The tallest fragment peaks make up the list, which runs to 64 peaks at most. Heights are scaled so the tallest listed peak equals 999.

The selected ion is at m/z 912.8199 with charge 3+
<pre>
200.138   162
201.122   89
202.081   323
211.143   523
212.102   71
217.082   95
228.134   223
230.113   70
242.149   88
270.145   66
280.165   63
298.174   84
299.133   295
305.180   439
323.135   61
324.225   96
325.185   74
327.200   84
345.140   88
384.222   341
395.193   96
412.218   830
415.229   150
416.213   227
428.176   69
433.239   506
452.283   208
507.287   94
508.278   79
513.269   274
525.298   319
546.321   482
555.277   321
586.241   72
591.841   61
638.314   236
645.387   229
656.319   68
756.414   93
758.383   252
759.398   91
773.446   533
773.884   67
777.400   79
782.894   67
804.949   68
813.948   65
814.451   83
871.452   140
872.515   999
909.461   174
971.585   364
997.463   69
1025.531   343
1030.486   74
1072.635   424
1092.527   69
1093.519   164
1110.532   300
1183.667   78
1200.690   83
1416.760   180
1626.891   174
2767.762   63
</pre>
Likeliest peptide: SNPLIQNDDLPLSEQTVVQVLQSAK
Conf.: 0.99
Formula: C118H198N32O42 | Theoretical neutral mass: 2735.4341 Da | Mass error: +1.4 ppm | Share of listed intensity explained: 83% | Residues the ladder does not order: S1-N2, Q6-D9, P11-L12, S13-E14, S23-K25
Fragment annotation: {"305.180": "y3 +SAK", "433.239": "y4 +Q", "546.321": "y5 +L", "645.387": "y6 +V", "773.446": "y7 +Q", "872.515": "y8 +V", "971.585": "y9 +V", "1072.635": "y10 +T", "1200.690": "y11 +Q", "1416.760": "y13 +SE", "1626.891": "y15 +PL", "813.948": "y15²⁺", "202.081": "b2 +SN", "299.133": "b3 +P", "412.218": "b4 +L", "525.298": "b5 +I", "997.463": "b9", "1110.532": "b10 +L", "200.138": "y2-H2O", "201.122": "y2-NH3", "415.229": "y4-H2O", "416.213": "y4-NH3", "756.414": "y7-NH3", "1183.667": "y11-NH3", "591.841": "y11-H2O²⁺", "804.949": "y15-H2O²⁺", "395.193": "b4-NH3", "507.287": "b5-H2O", "508.278": "b5-NH3", "1092.527": "b10-H2O", "1093.519": "b10-NH3", "384.222": "a4", "211.143": "internal PL", "212.102": "internal NP", "217.082": "internal SE", "228.134": "internal VQ", "230.113": "internal QT", "242.149": "internal IQ", "280.165": "internal PLS-H2O", "298.174": "internal PLS", "324.225": "internal PLI", "325.185": "internal NPL", "327.200": "internal VVQ", "345.140": "internal SEQ", "452.283": "internal PLIQ", "555.277": "internal PLSEQ", "656.319": "internal PLSEQT", "814.451": "y15²⁺+i"}

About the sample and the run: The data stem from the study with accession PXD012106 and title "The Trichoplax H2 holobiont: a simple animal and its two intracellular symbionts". Derived from Trichoplax sp. H2. Metaproteomics of whole Trichoplax H2 animals hosting two intracellular bacterial symbionts. Pooled samples of 10 or 30 individuals were analysed to characterise symbiont physiology. No experimental contrast between conditions is designed. Sample conditions: material: whole animals. The protease used was trypsin. Mass spectrometer Q Exactive, fragmentation HCD.